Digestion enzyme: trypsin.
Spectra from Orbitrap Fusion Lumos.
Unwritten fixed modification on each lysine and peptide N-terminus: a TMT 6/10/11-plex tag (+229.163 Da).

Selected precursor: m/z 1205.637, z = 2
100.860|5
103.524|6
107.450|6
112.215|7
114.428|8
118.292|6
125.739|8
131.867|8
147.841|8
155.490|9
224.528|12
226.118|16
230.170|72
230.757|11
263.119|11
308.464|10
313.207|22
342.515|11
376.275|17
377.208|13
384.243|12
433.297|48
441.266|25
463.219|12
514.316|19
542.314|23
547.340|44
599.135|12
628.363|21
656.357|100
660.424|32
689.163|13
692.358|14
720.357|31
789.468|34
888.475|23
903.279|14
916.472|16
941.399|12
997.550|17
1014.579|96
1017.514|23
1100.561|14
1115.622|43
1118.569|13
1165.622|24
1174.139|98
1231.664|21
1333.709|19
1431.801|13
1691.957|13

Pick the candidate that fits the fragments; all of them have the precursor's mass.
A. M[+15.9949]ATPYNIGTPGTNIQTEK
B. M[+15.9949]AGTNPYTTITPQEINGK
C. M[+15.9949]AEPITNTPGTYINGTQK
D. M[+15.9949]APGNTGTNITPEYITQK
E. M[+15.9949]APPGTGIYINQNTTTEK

The answer is B, M[+15.9949]AGTNPYTTITPQEINGK.

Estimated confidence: high, 99%
Matched peaks: {"intact tag": 230.170, "y1": 376.275, "b1": 377.208, "b2-CH4SO": 384.243, "y2": 433.297, "b3-CH4SO": 441.266, "PYTT internal": 463.219, "b4-CH4SO": 542.314, "y3": 547.340, "b5-CH4SO": 656.357, "y4": 660.424, "a5": 692.358, "b5": 720.357, "y5": 789.468, "b7-CH4SO": 916.472, "y7-NH3": 997.550, "y7": 1014.579, "b8-CH4SO": 1017.514, "y8": 1115.622, "b9-CH4SO": 1118.569}